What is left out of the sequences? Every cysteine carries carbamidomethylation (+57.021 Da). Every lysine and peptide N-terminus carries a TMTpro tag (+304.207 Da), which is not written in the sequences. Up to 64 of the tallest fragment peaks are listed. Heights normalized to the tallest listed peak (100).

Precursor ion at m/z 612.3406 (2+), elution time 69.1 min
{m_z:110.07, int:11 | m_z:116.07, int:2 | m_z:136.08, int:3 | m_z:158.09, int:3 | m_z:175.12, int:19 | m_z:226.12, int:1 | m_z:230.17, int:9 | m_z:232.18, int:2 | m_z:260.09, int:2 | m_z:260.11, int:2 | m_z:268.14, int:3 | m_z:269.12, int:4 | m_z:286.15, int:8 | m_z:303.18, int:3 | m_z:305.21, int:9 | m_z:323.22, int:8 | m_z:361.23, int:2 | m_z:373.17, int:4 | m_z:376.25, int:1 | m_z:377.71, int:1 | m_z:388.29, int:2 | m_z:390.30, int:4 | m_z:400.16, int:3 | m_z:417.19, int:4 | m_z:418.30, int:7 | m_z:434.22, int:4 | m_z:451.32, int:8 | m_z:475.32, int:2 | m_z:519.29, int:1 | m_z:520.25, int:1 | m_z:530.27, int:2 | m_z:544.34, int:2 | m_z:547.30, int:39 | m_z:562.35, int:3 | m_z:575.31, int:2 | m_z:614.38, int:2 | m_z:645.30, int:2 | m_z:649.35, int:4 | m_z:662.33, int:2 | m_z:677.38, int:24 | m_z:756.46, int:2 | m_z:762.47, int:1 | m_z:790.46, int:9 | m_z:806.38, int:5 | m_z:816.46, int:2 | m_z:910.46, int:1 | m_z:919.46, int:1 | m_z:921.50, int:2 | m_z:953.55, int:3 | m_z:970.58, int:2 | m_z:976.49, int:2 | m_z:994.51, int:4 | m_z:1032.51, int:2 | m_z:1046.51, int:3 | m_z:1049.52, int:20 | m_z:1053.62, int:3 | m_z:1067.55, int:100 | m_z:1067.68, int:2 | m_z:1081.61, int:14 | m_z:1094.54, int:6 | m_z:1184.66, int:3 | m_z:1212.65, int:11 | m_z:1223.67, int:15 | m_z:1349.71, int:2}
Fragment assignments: 158.09 is y1-NH3 | 175.12 is y1 | 260.09 is internal GSD | 286.15 is y2-NH3 | 303.18 is y2 | 305.21 is whole tag | 373.17 is internal GSDL | 390.30 is a1 | 417.19 is y3-NH3 | 418.30 is b1 | 434.22 is y3 | 475.32 is b2 | 530.27 is y4-NH3 | 544.34 is b3-H2O | 547.30 is y4 | 562.35 is b3 | 645.30 is y5-NH3 | 662.33 is y5 | 677.38 is b4 | 762.47 is a5 | 790.46 is b5 | 806.38 is y7 | 921.50 is b6 | 1223.67 is parent
Hits: {"LGSDLMQR": "99%"}
PTMs: only the fixed ones
Molecular formula: C45[13C]7H91N13[15N]2O16S
Monoisotopic mass: 1222.6664 Da
Bond coverage: 7 of 7
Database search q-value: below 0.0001
From protein: Isoform 2 of Inhibitor of nuclear factor kappa-B kinase-interacting protein (Ikbip, Q9DBZ1-2)
Neutral mass: 1222.667 Da
Stretches of unproven order: none

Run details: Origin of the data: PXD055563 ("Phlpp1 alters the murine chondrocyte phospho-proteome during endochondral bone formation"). The sample was taken from Mus musculus. Sample conditions: material: chondrocytes; extract: total protein (unenriched); fraction: 06. Digestion: trypsin. Run on Orbitrap Fusion Lumos.